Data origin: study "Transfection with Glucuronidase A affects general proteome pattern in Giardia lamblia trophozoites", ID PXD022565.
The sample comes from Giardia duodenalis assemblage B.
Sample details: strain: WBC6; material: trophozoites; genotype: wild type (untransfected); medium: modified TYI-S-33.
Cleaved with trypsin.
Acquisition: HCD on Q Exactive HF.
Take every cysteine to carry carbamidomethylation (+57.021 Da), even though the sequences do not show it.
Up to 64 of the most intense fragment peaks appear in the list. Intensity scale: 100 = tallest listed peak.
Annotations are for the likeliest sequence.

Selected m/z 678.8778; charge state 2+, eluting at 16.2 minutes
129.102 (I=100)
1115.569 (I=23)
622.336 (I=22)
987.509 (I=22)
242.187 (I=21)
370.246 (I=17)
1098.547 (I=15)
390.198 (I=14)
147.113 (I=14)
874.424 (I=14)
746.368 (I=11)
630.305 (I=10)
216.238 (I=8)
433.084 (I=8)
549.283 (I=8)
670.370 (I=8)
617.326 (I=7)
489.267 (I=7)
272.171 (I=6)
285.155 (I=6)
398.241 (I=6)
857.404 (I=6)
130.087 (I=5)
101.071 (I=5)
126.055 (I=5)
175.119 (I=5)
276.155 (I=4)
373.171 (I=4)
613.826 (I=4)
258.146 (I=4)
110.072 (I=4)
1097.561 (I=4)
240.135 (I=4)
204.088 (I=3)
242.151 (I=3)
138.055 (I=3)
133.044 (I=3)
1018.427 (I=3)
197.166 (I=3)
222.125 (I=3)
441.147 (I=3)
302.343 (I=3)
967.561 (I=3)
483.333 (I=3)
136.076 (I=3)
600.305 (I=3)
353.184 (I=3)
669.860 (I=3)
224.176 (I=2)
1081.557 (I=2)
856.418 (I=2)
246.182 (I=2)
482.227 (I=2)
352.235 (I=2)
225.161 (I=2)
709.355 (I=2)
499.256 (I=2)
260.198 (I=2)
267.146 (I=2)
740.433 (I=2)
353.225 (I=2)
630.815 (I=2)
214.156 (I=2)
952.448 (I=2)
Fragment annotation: imm. Q (101.071) | y1-18 (129.102) | y1-17 (130.087) | y1 (147.113) | int. QL-28 (214.156) | b2-18 (224.176) | b2-17 (225.161) | int. QL (242.151) | b2 (242.187) | y2-18 (258.146) | y2 (276.155) | b3-18 (352.235) | b3 (370.246) | y3-17 (373.171) | y3 (390.198) | b4 (483.333) | y4 (489.267) | y9-18(2+) (549.283) | y5-17 (600.305) | y10-17(2+) (613.826) | y5 (617.326) | y10(2+) (622.336) | prec-17(2+) (670.370) | b6 (740.433) | y6 (746.368) | y7-18 (856.418) | y7-17 (857.404) | y7 (874.424) | b8 (967.561) | y8 (987.509) | y9-18 (1097.561) | y9-17 (1098.547) | y9 (1115.569)
Possible sequences:
1. IKQLQEQVNEK | 99%
Modified residues: none
Molecular formula: C58H101N17O20
Calculated mass: 1355.7409 Da
Backbone bonds with an ion: 10 of 10
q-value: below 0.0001
Measured neutral mass: 1355.741 Da